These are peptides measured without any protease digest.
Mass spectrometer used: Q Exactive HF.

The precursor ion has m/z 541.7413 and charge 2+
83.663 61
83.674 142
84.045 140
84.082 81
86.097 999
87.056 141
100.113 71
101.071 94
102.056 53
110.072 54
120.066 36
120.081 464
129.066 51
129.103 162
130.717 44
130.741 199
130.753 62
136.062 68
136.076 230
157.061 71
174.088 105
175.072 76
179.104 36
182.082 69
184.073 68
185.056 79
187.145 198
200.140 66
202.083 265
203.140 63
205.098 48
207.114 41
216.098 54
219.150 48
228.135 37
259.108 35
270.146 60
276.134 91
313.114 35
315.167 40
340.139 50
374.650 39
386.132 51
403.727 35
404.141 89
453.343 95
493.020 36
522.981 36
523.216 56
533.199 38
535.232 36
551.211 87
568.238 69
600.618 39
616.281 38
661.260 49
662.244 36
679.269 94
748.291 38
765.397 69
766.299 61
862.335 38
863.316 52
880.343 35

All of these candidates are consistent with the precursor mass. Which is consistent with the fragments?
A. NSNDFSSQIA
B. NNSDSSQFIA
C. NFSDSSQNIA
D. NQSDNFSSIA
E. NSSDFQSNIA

Answer: E

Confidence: 99%
Marked peaks: 84.045 [Q-NH3 immonium]; 86.097 [L/I immonium]; 87.056 [a1]; 101.071 [Q immonium]; 120.081 [F immonium]; 157.061 [int. SS-H2O]; 174.088 [a2]; 175.072 [int. SS]; 184.073 [b2-H2O]; 185.056 [b2-NH3]; 200.140 [int. NI-CO]; 202.083 [b2]; 203.140 [y2]; 216.098 [int. QS]; 228.135 [int. NI]; 276.134 [int. FQ]; 315.167 [int. SNI]; 386.132 [b4-H2O]; 404.141 [b4]; 523.216 [a5]; 533.199 [b5-H2O]; 551.211 [b5]; 661.260 [b6-H2O]; 662.244 [b6-NH3]; 679.269 [b6]; 748.291 [b7-H2O]; 766.299 [b7]; 862.335 [b8-H2O]; 863.316 [b8-NH3]; 880.343 [b8]